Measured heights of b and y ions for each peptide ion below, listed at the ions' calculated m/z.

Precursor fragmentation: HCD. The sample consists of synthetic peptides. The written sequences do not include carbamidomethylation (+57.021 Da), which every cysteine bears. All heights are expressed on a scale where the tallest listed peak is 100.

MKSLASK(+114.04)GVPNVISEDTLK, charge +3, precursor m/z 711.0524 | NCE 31
147.113 / 10 = y1
260.143 / 16 = b2
260.197 / 5 = y2
266.152 / 3 = b5²⁺
347.175 / 7 = b3
361.245 / 10 = y3
459.247 / 3 = b8²⁺
460.259 / 6 = b4
476.271 / 7 = y4
508.781 / 9 = b9²⁺
531.296 / 8 = b5
557.308 / 14 = b10²⁺
558.301 / 69 = y10²⁺
605.314 / 9 = y5
614.329 / 6 = b11²⁺
618.328 / 5 = b6
663.864 / 10 = b12²⁺
692.346 / 76 = y6
720.406 / 2 = b13²⁺
757.415 / 17 = y13²⁺
800.931 / 4 = y14²⁺
805.430 / 71 = y7
828.443 / 2 = b15²⁺
860.466 / 9 = b7
892.991 / 2 = y16²⁺
904.499 / 29 = y8
917.487 / 11 = b8
936.507 / 6 = y17²⁺
1000.555 / 4 = y18²⁺
1016.556 / 56 = b9
1018.542 / 28 = y9
1115.594 / 100 = y10
1214.663 / 2 = y11
1271.684 / 7 = y12

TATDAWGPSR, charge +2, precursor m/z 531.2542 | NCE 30
173.092 / 54 = b2
175.119 / 7 = y1
262.151 / 1 = y2
274.140 / 7 = b3
359.204 / 16 = y3
389.167 / 7 = b4
416.225 / 91 = y4
445.212 / 4 = y8²⁺
460.204 / 8 = b5
602.305 / 88 = y5
646.283 / 2 = b6
673.342 / 54 = y6
703.305 / 1 = b7
788.369 / 49 = y7
889.416 / 100 = y8
960.453 / 6 = y9

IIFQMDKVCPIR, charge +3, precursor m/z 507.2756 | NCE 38
175.119 / 44 = y1
227.175 / 37 = b2
273.147 / 2 = y4²⁺
288.203 / 4 = y2
374.244 / 2 = b3
385.256 / 62 = y3
386.729 / 18 = y6²⁺
444.242 / 11 = y7²⁺
509.762 / 20 = y8²⁺
545.286 / 100 = y4
573.792 / 10 = y9²⁺
644.355 / 80 = y5
647.326 / 29 = y10²⁺
703.868 / 4 = y11²⁺
772.450 / 62 = y6
887.477 / 64 = y7
1018.517 / 84 = y8
1146.576 / 11 = y9

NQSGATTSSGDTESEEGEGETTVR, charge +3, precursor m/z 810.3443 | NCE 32
175.119 / 26 = y1
243.109 / 49 = b2
274.187 / 16 = y2
330.141 / 9 = b3
375.235 / 10 = y3
476.283 / 20 = y4
605.325 / 9 = y5
662.347 / 79 = y6
791.389 / 26 = y7
848.411 / 100 = y8
977.453 / 67 = y9
1106.496 / 17 = y10
1193.528 / 37 = y11

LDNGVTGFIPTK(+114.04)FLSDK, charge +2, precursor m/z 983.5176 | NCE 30
147.113 / 3 = y1
229.118 / 4 = b2
262.140 / 3 = y2
343.161 / 4 = b3
349.172 / 12 = y3
400.183 / 17 = b4
462.256 / 7 = y4
499.251 / 6 = b5
525.285 / 3 = y8²⁺
600.299 / 2 = b6
609.324 / 12 = y5
804.389 / 7 = b8
851.462 / 7 = y6
917.473 / 3 = b9
952.510 / 4 = y7
1049.563 / 100 = y8
1162.647 / 19 = y9
1309.715 / 7 = y10
1366.737 / 16 = y11
1467.784 / 28 = y12

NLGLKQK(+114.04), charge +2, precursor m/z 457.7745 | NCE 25
228.134 / 34 = b2
261.156 / 6 = y1
285.156 / 9 = b3
389.214 / 6 = y2
398.240 / 3 = b4
400.753 / 20 = y6²⁺
517.309 / 16 = y3
630.393 / 12 = y4
654.393 / 4 = b6
687.415 / 100 = y5
800.499 / 3 = y6